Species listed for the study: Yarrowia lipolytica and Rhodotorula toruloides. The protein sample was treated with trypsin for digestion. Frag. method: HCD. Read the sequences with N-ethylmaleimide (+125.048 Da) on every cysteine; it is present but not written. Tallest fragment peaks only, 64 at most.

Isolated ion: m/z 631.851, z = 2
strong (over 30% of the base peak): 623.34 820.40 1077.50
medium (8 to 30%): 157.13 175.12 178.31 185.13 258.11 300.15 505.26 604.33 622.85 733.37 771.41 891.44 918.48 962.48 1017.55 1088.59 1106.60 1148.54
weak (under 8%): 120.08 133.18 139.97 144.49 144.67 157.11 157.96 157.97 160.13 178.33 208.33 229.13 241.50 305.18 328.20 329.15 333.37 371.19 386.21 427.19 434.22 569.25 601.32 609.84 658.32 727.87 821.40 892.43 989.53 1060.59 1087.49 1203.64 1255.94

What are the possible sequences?
RGTGQSALFVAR [99%]

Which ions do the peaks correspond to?
immonium F	120.08
y1-H2O	157.11
y1	175.12
y2-NH3	229.13
y3-NH3	328.20
b8^2	386.21
precursor-H2O^2	622.85
precursor-NH3^2	623.34
b7	658.32
b8	771.41
b9	918.48
b10	1017.55
a11	1060.59
b11	1088.59
y11	1106.60
Another precursor seems to contribute: IADAASEVAESAK (2+), giving b2 185.13, b3 300.15, y3 305.18, b4 371.19, y4 434.22, y5 505.26, y6 604.33, y7 733.37, y8 820.40, y9 891.44, y10 962.48, y11 1077.50, y12 1148.54